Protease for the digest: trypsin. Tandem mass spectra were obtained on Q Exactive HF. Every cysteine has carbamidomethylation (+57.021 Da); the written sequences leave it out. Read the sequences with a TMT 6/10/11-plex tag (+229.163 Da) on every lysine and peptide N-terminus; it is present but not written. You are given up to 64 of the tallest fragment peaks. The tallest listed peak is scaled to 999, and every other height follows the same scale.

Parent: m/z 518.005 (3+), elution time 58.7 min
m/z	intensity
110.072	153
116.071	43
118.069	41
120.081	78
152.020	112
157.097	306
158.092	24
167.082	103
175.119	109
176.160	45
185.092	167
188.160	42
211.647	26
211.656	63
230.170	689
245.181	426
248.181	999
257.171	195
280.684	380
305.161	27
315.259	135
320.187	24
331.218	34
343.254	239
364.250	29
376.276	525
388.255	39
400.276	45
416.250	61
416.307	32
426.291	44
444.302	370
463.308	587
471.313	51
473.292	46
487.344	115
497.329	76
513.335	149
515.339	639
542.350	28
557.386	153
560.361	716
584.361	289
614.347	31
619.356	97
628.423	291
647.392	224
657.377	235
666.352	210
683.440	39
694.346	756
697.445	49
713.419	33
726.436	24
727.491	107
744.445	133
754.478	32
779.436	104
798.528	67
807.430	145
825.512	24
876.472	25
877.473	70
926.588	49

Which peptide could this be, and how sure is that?
TLLAVAAGLHK
Assignment confidence: confident
Next best: none close

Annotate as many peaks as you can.
immonium H at 110.07, tag ion at 230.17, y2²⁺ at 257.17, b1 at 331.22, y1 at 376.28, a2 at 416.31, b2-H2O at 426.29, b2 at 444.30, y2 at 513.34, b3 at 557.39, b4 at 628.42, y4 at 683.44, b5 at 727.49, y5 at 754.48, b6 at 798.53, y6 at 825.51, b8 at 926.59

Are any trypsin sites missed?
Missed cleavages: none.